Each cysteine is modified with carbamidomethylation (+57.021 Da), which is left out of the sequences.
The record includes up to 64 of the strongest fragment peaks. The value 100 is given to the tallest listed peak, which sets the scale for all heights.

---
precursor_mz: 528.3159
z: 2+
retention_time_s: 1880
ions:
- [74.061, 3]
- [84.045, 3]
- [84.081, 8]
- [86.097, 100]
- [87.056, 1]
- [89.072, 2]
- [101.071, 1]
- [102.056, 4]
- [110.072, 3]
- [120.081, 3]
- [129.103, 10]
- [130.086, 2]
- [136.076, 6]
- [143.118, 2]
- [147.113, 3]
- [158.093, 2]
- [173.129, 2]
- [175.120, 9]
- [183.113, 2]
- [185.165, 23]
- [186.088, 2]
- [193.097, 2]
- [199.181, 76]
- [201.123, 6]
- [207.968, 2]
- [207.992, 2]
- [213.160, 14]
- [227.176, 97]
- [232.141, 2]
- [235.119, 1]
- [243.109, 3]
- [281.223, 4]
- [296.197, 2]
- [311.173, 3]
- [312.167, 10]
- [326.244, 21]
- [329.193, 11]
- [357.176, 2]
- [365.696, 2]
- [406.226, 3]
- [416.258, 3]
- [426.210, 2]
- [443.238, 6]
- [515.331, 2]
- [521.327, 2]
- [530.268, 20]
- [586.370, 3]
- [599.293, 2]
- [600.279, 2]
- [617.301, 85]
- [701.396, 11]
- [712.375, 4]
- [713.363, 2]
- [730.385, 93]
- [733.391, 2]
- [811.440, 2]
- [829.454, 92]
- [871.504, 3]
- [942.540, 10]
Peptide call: ILVLSSNPGR
Chance of being right: 99%
PTMs: none; Elemental formula: C46H82N14O14; Matched intensity: 88%; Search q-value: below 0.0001; Observed mass: 1054.617 Da; Order taken from the database: none
Interpreted peaks: {"175.120": "y1", "232.141": "y2", "329.193": "y3", "443.238": "y4", "530.268": "y5", "617.301": "y6", "730.385": "y7", "365.696": "y7^2+", "829.454": "y8", "942.540": "y9", "227.176": "b2", "326.244": "b3", "158.093": "y1-17", "312.167": "y3-17", "426.210": "y4-17", "599.293": "y6-18", "600.279": "y6-17", "712.375": "y7-18", "713.363": "y7-17", "811.440": "y8-18", "406.226": "y8-18^2+", "199.181": "a2", "173.129": "internal LS-28", "183.113": "internal LS-18", "185.165": "internal LV-28", "201.123": "internal LS", "213.160": "internal LV", "86.097": "L/I immonium", "87.056": "N immonium"}

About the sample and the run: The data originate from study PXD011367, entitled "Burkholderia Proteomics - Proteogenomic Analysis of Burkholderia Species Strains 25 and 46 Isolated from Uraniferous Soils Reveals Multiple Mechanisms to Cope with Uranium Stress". The sample was obtained from Burkholderia sp. H5.7(2011). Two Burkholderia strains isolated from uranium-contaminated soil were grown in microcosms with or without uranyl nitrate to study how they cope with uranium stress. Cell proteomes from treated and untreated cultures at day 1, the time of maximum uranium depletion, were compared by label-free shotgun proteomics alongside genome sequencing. Recorded for this sample: strain: SRS-46; genome: SAMN08567954; material: cells; treatment: untreated (no uranium); dose: 0 µM uranium; time: 1 day; medium: 4 M medium with 0.04% yeast extract. Peptides were generated by digestion with trypsin. Measurements were performed with Q Exactive as the instrument.